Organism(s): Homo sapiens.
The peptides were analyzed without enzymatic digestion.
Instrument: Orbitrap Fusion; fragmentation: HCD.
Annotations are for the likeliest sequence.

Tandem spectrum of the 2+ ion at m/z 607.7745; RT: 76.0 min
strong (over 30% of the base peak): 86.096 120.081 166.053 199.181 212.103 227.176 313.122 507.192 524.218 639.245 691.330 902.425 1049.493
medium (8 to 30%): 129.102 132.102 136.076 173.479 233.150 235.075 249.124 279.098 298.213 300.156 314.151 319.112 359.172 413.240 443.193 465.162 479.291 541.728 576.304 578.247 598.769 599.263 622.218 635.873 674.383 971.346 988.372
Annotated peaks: 166.053 y1 | 313.122 y2 | 524.218 y4 | 639.245 y5 | 988.372 y8 | 227.176 b2 | 298.213 b3 | 413.240 b4 | 576.304 b5 | 691.330 b6 | 902.425 b8 | 1049.493 b9 | 249.124 y2-CH4SO | 507.192 y4-NH3 | 622.218 y5-NH3 | 971.346 y8-NH3 | 199.181 a2 | 598.769 parent-H2O(2+) | 599.263 parent-NH3(2+) | 212.103 internal PN | 279.098 internal DY | 300.156 internal LAD | 359.172 internal PNF | 465.162 internal ADYD | 86.096 immonium L/I | 120.081 immonium F | 136.076 immonium Y
Proposed sequence: ILADYDPNFM[Oxidation] (confidence 99%)
Mods: oxidation on M10
Cleavages seen: 7 of 9
Protein's organism: Homo sapiens
Order not shown by the fragments: P7-N8